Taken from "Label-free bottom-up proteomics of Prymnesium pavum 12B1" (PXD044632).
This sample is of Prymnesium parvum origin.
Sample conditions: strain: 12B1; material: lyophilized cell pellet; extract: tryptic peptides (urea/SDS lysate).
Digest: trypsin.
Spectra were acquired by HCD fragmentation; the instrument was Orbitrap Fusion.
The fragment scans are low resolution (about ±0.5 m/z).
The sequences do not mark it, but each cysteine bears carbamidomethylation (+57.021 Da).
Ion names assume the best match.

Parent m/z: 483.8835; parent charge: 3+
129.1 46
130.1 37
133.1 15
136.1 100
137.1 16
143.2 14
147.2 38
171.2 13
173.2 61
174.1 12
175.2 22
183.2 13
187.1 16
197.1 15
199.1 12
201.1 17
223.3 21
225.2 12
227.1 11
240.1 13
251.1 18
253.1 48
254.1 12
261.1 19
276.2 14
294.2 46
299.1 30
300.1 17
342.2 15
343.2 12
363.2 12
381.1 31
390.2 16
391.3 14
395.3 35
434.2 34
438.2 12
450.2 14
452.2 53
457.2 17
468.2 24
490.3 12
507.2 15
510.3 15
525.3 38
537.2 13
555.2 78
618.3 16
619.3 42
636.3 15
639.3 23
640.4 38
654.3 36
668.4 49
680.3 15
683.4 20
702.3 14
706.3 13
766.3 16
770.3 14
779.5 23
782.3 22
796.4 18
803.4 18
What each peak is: y(1) at 147.2, y(2) at 294.2, y(3) at 395.3, y(4) at 555.2, y(5) at 668.4, y(6) at 796.4, b(2) at 253.1, b(3) at 381.1, b(4) at 468.2, b(5) at 525.3, b(6) at 654.3, b(7) at 782.3, y(1)-H2O at 129.1, y(2)-H2O at 276.2, y(4)-H2O at 537.2, b(3)-H2O at 363.2, b(5)-H2O at 507.2
Peptide call: DHQSGEQICTFK - 99%
PTMs: only the fixed ones
Formula: C60H92N18O22S
Precursor error: -4.7 ppm
Matched intensity: 36%
Cleavages seen: 10 of 11
Protein: Aconitate hydratase B (AB1Y20_016560, A0AB34IB11)
Protein positions: 343-354
Precursor neutral mass: 1448.629 Da